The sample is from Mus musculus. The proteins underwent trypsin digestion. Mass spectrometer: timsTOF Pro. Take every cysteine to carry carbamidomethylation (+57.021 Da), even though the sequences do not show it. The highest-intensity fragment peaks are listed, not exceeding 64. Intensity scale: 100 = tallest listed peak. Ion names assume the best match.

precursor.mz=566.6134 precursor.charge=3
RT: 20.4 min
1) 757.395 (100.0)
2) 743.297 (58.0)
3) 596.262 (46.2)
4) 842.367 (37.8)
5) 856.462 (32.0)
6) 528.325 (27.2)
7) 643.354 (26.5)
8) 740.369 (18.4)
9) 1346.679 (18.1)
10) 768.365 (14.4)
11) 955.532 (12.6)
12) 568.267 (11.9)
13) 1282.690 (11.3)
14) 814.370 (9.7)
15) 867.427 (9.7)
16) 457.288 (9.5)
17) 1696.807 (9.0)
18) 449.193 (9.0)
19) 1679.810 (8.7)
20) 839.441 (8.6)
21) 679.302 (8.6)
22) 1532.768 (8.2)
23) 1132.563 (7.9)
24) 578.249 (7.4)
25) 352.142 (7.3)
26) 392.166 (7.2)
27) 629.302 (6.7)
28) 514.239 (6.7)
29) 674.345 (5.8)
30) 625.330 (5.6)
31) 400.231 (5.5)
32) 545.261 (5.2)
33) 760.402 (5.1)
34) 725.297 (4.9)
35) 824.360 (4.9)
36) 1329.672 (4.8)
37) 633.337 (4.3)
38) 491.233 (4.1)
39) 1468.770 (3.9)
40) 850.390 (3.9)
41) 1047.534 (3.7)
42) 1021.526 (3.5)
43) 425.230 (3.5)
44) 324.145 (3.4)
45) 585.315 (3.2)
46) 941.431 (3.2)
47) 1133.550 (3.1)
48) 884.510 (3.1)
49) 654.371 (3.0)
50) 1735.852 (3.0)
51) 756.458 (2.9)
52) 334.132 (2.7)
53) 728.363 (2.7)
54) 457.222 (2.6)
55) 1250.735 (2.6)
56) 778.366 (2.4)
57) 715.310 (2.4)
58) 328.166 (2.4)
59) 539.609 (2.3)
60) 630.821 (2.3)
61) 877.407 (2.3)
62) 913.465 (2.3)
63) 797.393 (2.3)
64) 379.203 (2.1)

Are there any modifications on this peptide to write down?
Yep: formylation on the N-terminus and oxidation on M5.

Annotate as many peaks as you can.
324.145 -> a(2), 334.132 -> b(2)-H2O, 352.142 -> b(2), 379.203 -> y(7)^2+, 392.166 -> int. PFM[+15.9949], 449.193 -> b(3), 457.288 -> y(4), 491.233 -> int. PFM[+15.9949]V, 528.325 -> y(5), 568.267 -> a(4), 578.249 -> b(4)-H2O, 596.262 -> b(4), 643.354 -> y(6), 679.302 -> b(5)-CH4SO, 740.369 -> y(7)-NH3, 743.297 -> b(5), 757.395 -> y(7), 778.366 -> b(6)-CH4SO, 814.370 -> a(6), 824.360 -> b(6)-H2O, 839.441 -> y(8)-NH3, 842.367 -> b(6), 856.462 -> y(8), 941.431 -> b(7), 955.532 -> y(9), 1282.690 -> y(12)-CH4SO, 1329.672 -> y(12)-NH3, 1346.679 -> y(12), 1468.770 -> y(13)-CH4SO, 1532.768 -> y(13)

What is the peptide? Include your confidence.
[+27.9949]-HWPFM[+15.9949]VVNDAGRPK
How sure: 90%
Other possibilities: none close

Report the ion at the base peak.
m/z 757.395 is assigned as y(7), that is, the last 7 residues (NDAGRPK), charge 1+.

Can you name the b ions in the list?
b2, b3, b4, b5, b6 and b7.